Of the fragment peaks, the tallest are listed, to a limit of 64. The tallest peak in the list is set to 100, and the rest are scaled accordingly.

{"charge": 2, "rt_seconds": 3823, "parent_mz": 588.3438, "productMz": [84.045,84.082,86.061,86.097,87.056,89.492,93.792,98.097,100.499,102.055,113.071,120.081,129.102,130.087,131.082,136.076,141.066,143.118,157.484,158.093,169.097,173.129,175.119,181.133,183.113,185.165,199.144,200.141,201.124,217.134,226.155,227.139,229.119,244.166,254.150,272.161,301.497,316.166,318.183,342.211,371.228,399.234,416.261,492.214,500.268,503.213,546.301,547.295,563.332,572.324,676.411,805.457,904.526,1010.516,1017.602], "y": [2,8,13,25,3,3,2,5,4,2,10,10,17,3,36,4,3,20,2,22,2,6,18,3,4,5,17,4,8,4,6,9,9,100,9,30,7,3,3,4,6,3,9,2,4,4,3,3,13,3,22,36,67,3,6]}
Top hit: [Carbamidomethyl]-TLVELFGLAR
Assignment confidence: 85%
Formula: C54H90N14O15; Calculated mass: 1174.6710 Da; Bond coverage: 7 of 9; Protein: DNA-directed RNA polymerase subunit alpha (rpoA, A0ABY6IA33); Residues: 214-223; Measured neutral mass: 1174.673 Da
Identified fragments: immonium E-H2O (84.045), immonium L/I (86.097), immonium E (102.055), immonium F (120.081), a1 (131.082), y1-NH3 (158.093), y1 (175.119), internal-VE-CO (201.124), internal-VE (229.119), a2 (244.166), b2-H2O (254.150), b2 (272.161), internal-LFG (318.183), y3-NH3 (342.211), b3 (371.228), y4-NH3 (399.234), y4 (416.261), b4 (500.268), y5-NH3 (546.301), y5 (563.332), y6 (676.411), y7 (805.457), y8 (904.526), y9 (1017.602)

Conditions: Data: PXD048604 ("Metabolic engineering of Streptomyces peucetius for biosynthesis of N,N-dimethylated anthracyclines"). The sample under study is from Streptomyces peucetius subsp. caesius. The sample was digested using trypsin. Acquired on Q Exactive HF with HCD.